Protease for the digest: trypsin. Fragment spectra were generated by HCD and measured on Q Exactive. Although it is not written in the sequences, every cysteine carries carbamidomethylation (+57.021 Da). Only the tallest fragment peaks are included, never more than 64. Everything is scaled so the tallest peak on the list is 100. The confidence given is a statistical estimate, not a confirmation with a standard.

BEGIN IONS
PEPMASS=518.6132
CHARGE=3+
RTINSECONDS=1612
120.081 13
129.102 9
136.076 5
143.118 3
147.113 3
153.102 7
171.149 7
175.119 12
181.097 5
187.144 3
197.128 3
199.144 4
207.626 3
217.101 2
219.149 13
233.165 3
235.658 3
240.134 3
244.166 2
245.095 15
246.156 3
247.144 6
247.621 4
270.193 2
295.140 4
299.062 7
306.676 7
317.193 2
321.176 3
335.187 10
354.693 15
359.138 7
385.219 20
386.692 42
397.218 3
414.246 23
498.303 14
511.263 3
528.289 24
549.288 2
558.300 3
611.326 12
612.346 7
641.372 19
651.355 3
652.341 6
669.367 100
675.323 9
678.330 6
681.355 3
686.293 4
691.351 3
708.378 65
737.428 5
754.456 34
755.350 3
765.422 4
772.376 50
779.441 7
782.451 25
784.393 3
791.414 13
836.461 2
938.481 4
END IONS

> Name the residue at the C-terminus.
Arginine [R].

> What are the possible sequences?
RLDINGLPM(ox)NPAAR
Conf.: 0.99

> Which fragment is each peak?
- 669.367: b6+
- 708.378: y7-CH4SO+
- 772.376: y7+
- 386.692: y7++
- 754.456: a7+
- 782.451: b7+
- 528.289: y5+
- 414.246: y4+
- 385.219: b3+
- 641.372: a6+
- 354.693: y7-CH4SO++
- 245.095: int(PM(ox))
- 498.303: b4+
- 175.119: y1+
- 611.326: y6-CH4SO+
- 335.187: b6++
- 675.323: y6+
- 612.346: b5+
- 306.676: b5++
- 359.138: int(PM(ox)N)
- 652.341: b6-NH3+
- 765.422: b7-NH3+
- 651.355: b6-H2O+
- 511.263: y5-NH3+
- 397.218: y4-NH3+
- 246.156: y2+
- 240.134: int(PAA)
- 681.355: b13-H2O++
- 755.350: y7-NH3+
- 207.626: y4++
- 317.193: y3+
- 270.193: b2+
- 217.101: int(PM(ox)-CO)
Looks chimeric with: VFLEEVSSK [z=2] - y1+ 147.113, b2+ 247.144, y3+ 321.176, y5+ 549.288, y6+ 678.330, y7+ 791.414, y8+ 938.481